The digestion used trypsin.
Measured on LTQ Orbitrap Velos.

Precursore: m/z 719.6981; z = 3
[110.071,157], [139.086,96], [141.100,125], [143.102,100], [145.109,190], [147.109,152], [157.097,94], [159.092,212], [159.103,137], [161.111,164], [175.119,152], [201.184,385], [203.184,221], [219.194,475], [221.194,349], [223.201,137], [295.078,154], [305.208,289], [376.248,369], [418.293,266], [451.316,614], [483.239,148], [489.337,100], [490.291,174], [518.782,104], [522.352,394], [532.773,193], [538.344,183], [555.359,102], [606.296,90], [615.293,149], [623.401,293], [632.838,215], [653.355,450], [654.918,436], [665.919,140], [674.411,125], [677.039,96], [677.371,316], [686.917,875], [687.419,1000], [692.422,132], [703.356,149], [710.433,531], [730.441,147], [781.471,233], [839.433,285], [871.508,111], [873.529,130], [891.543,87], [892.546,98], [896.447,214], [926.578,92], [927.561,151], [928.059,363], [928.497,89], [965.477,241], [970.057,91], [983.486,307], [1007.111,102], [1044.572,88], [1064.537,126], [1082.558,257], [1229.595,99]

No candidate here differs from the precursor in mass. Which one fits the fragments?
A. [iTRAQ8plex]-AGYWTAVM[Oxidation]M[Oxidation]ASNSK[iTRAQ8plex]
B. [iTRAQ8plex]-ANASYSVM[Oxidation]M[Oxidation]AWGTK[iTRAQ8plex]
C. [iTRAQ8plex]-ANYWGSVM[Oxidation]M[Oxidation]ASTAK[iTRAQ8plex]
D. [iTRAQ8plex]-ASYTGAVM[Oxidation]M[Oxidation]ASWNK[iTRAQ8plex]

Candidate C, [iTRAQ8plex]-ANYWGSVM[Oxidation]M[Oxidation]ASTAK[iTRAQ8plex]. Matching the b and y ions to the spectrum gives 3 for A, 3 for B, 14 for C and 2 for D.

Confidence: 99%
Labelled peaks:
mz,ion
451.32,y1
710.43,y4
653.36,b3
522.35,y2
376.25,b1
983.49,b6
623.40,y3
839.43,b4
1082.56,b7
965.48,b6-H2O
781.47,y5
896.45,b5
159.09,immonium W
490.29,b2
692.42,y4-H2O
1064.54,b7-H2O
1229.60,b8
928.50,y6